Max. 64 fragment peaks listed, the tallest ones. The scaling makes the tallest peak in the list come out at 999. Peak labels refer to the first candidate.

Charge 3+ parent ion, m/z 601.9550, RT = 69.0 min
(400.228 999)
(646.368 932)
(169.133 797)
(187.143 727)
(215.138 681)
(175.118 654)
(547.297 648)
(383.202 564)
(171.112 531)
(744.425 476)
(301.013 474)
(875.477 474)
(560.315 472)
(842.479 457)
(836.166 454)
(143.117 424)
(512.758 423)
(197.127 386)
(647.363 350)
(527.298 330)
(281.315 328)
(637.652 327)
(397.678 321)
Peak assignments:
175.118	y1+
400.228	y3+
547.297	y4+
646.368	y5+
842.479	y7+
171.112	b2+
383.202	y3-NH3+
143.117	a2+
169.133	int. PV-CO
197.127	int. PV
Best hit: GLASEEMDEPVVFPQR (confidence 0.90)
Modified residues: none
Molecular formula: C78H122N20O27S
Theoretical neutral mass: 1802.8509 Da
From protein: Fructose-1,6-bisphosphatase class 1 (fbp, A0A0K2GFZ5)
Species: Nitrospira moscoviensis
Measured neutral mass: 1802.843 Da
Residues the ladder does not order: G1-L2, A3-E9, P10-V11, P14-Q15

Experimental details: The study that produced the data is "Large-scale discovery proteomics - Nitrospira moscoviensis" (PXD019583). The sample was taken from Nitrospira moscoviensis. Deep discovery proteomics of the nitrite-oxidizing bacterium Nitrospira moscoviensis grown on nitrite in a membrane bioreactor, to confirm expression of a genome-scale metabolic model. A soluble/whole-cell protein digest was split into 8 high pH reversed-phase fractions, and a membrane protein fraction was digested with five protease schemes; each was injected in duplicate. Sample conditions: run type: fraction series; strain: M-1; genome: NZ_CP011801.1; material: cells; medium: NOB mineral salts medium with nitrite; setting: membrane bioreactor, steady state; extract: soluble protein fraction, high pH reversed-phase fractionated; fraction: high pH fraction 2. Enzyme used for proteolysis: trypsin. Acquisition instrument: Q Exactive.